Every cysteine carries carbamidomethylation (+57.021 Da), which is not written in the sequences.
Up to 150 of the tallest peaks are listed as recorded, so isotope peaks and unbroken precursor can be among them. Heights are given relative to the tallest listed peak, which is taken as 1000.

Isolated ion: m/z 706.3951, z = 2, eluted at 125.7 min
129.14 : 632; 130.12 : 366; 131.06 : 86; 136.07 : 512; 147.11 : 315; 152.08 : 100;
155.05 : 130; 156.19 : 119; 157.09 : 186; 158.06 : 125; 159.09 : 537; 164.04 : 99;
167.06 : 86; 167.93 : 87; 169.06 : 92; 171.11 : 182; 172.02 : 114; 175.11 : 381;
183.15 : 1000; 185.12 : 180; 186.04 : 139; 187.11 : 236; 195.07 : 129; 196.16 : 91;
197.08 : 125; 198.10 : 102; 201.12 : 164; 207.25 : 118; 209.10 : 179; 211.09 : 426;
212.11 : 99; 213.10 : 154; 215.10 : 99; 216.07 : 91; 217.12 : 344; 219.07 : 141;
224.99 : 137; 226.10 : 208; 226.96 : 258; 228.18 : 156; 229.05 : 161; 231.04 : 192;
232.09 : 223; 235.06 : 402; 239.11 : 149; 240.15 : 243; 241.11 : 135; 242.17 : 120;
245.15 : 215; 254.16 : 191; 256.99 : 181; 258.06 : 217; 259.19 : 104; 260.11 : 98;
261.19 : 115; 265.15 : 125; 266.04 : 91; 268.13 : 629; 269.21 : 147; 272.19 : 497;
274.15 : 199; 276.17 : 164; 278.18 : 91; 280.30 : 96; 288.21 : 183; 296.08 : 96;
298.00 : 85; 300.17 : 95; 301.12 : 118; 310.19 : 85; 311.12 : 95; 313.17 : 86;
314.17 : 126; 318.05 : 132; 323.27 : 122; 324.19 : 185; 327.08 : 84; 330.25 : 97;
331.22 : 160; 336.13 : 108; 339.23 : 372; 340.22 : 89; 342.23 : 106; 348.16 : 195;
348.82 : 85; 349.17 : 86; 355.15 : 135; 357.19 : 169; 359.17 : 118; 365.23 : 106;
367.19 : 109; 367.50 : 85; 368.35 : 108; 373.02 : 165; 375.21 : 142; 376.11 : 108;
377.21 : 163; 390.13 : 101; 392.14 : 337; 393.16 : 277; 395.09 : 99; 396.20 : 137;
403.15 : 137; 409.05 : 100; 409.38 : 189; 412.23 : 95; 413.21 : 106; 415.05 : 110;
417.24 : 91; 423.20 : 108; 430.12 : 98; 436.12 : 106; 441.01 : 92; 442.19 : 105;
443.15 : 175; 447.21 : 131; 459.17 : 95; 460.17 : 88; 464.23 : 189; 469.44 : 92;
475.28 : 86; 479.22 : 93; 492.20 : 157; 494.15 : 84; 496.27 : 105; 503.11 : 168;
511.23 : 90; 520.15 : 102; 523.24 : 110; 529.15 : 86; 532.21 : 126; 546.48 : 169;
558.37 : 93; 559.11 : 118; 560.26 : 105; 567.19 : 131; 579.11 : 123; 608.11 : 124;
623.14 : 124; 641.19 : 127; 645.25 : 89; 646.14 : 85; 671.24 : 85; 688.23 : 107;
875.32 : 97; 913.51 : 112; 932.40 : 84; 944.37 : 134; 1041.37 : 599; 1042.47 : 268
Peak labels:
175.11  y1 +R
409.38  y3 +PH
944.37  y8
1041.37  y9 +P
159.09  b2 +SA
272.19  b3 +L
254.16  b3-H2O
1042.47  y9 isotope
Match: SALVPFFAGIPHR, 0.90
PTMs: none
Formula: C68H102N18O15
Theoretical neutral mass: 1410.7772 Da
Precursor mass error: -1.1 ppm
Explained intensity: 11%
Bonds covered: 6 of 12
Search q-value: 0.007
From protein: Lipopolysaccharide heptosyltransferase 2 (waaF, P37692)
Protein positions: 93-105
Measured neutral mass: 1410.776 Da

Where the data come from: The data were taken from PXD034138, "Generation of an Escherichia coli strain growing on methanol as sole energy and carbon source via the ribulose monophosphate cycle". In terms of species, the sample is from Escherichia coli. The sample: material: cells. Protein digestion was performed with trypsin. MS/MS acquired on Orbitrap Fusion Lumos. MS2 resolution: low (0.5 m/z tolerance).